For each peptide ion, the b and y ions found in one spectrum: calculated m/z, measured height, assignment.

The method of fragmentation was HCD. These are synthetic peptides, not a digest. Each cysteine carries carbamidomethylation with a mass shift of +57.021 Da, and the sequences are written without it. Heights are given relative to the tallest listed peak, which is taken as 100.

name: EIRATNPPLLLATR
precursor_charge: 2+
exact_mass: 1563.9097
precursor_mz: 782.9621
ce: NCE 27
mz: [175.119,399.235,440.238,496.780,553.322,609.864,645.382,661.899,685.363,718.441,880.561,992.552,994.604,1095.652,1105.636,1166.689,1390.805]
I: [9,6,2,3,4,3,2,3,6,100,17,2,3,4,2,7,3]
ann: ["y1","b3","b8(2+)","b9(2+)","b10(2+)","b11(2+)","b12(2+)","y12(2+)","b6","y13(2+)","y8","b9","y9","y10","b10","y11","b13"]

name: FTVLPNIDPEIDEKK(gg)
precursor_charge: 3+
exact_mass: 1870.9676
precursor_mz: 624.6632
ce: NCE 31
mz: [249.123,261.156,348.192,373.706,389.251,461.276,486.753,518.293,544.267,558.329,633.320,657.830,672.372,706.357,746.404,762.899,785.456,875.447,900.483,972.500,1087.527,1126.578,1200.611,1314.654,1411.706]
I: [29,20,30,4,18,28,100,24,7,5,52,1,24,76,41,15,4,15,7,96,17,3,5,2,2]
ann: ["b2","y1","b3","y5(2+)","y2","b4","y7(2+)","y3","y8(2+)","b5","y4","y10(2+)","b6","y11(2+)","y5","y12(2+)","b7","y6","b8","y7","y8","b10","y9","y10","y11"]

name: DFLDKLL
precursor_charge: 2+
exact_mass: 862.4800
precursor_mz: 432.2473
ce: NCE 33
mz: [132.102,245.186,263.103,373.281,376.187,488.308,491.214,601.392,732.393]
I: [58,17,98,60,8,100,10,94,19]
ann: ["y1","y2","b2","y3","b3","y4","b4","y5","b6"]

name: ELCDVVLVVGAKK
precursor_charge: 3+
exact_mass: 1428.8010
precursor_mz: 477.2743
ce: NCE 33
mz: [147.113,202.137,243.134,251.671,275.208,301.205,346.245,357.747,403.165,403.266,407.281,456.816,502.335,514.329,518.192,594.344,601.403,617.260,714.487,716.328,813.556,829.412,912.624,1027.651]
I: [9,2,5,11,21,5,8,7,3,78,13,5,100,13,8,26,76,17,81,12,45,4,12,5]
ann: ["y1","y4(2+)","b2","y5(2+)","y2","y6(2+)","y3","y7(2+)","b3","y4","y8(2+)","y9(2+)","y5","y10(2+)","b4","y11(2+)","y6","b5","y7","b6","y8","b7","y9","y10"]

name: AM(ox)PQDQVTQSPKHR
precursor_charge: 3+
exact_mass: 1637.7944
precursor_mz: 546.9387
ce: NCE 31
mz: [175.119,219.080,312.178,427.236,537.326,540.799,598.313,624.358,662.342,710.868,752.416,853.464,952.532,1080.591,1195.618]
I: [5,13,2,1,7,2,12,6,9,100,4,11,2,2,6]
ann: ["y1","b2","y2","y7(2+)","y4","y9(2+)","y10(2+)","y5","y11(2+)","y12(2+)","y6","y7","y8","y9","y10"]

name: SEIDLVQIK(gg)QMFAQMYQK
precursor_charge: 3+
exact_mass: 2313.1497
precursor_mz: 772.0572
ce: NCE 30
mz: [147.113,217.082,275.171,330.166,438.235,445.193,458.223,558.277,569.275,657.345,697.334,708.842,765.384,768.371,785.404,829.413,878.947,898.488,915.439,935.489,993.003,1046.480,1049.545,1174.538,1416.676,1529.760,1657.819]
I: [10,100,11,15,23,28,4,14,13,11,14,33,26,45,9,17,33,9,55,12,40,39,23,38,19,9,6]
ann: ["y1","b2","y2","b3","y3","b4","y7(2+)","b5","y4","b6","y5","y10(2+)","y11(2+)","y6","b7","y12(2+)","y13(2+)","b8","y7","y14(2+)","y15(2+)","y8","y16(2+)","y9","y10","y11","y12"]

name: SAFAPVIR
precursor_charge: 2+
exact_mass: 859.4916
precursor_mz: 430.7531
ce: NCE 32
mz: [159.076,175.119,242.666,278.184,288.203,306.145,377.182,387.271,484.324,555.361,702.430,773.467]
I: [18,12,41,1,6,19,1,6,100,51,61,2]
ann: ["b2","y1","y4(2+)","y5(2+)","y2","b3","b4","y3","y4","y5","y6","y7"]

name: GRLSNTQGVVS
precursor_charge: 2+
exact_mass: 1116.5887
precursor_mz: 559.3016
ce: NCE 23
mz: [106.050,205.118,214.130,361.208,379.201,407.712,457.246,489.267,506.780,528.289,590.314,629.337,757.395,814.417,913.485,1012.553]
I: [4,63,2,3,2,19,100,8,81,5,1,3,11,21,87,3]
ann: ["y1","y2","b2","y4","b7(2+)","b8(2+)","b9(2+)","y5","b10(2+)","b5","y6","b6","b7","b8","b9","b10"]

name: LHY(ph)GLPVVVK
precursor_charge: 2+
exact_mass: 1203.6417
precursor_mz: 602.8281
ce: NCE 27
mz: [147.113,246.181,251.150,345.250,381.173,430.707,480.241,494.180,541.371,546.286,551.201,654.455,664.285,711.476,761.338,860.407,954.506,959.475,1058.543]
I: [28,37,49,15,7,9,15,19,19,100,5,2,37,21,4,42,72,60,25]
ann: ["y1","y2","b2","y3","b6(2+)","b7(2+)","b8(2+)","b3","y5","y9(2+)","b4","y6","b5","y7","b6","b7","y8","b8","b9"]

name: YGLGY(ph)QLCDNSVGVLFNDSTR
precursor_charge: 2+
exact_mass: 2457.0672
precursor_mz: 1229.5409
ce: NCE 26
mz: [175.119,221.092,276.167,363.199,391.198,478.226,592.269,634.227,739.337,762.286,852.421,875.370,912.931,951.489,1008.511,1034.446,1035.401,1062.956,1107.579,1119.499,1148.009,1150.427,1194.611,1264.470,1308.654,1351.502,1423.681,1450.571,1507.592,1583.712,1606.661,1696.796,1719.745,1824.854]
I: [9,1,6,20,2,15,38,19,63,17,96,24,1,13,100,1,11,7,22,7,4,15,18,8,16,5,13,8,1,18,7,7,3,1]
ann: ["y1","b2","y2","y3","b4","y4","y5","b5","y6","b6","y7","b7","y16(2+)","y8","y9","y17(2+)","b8","y18(2+)","y10","y19(2+)","y20(2+)","b9","y11","b10","y12","b11","y13","b12","b13","y14","b14","y15","b15","y16"]

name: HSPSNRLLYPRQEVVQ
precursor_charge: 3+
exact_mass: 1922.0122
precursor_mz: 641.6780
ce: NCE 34
mz: [147.076,225.098,246.145,700.904,758.416,789.910,801.442,839.445,849.968,855.468,888.979,893.484,1018.532,1068.558,1131.616,1244.700]
I: [31,60,7,1,3,12,2,7,100,9,4,53,4,2,2,4]
ann: ["y1","b2","y2","y11(2+)","y6","b13(2+)","y13(2+)","b14(2+)","y14(2+)","y7","b15(2+)","y15(2+)","y8","b9","y9","y10"]

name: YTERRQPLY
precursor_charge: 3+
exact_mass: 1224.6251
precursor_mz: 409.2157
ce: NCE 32
mz: [182.081,265.118,295.165,353.685,392.218,416.743,417.714,466.241,481.264,522.783,531.788,550.262,676.378,706.363,931.474]
I: [29,3,2,24,3,15,66,15,15,17,100,1,2,5,3]
ann: ["y1","b2","y2","b5(2+)","y3","y6(2+)","b6(2+)","b7(2+)","y7(2+)","b8(2+)","y8(2+)","b4","y5","b5","b7"]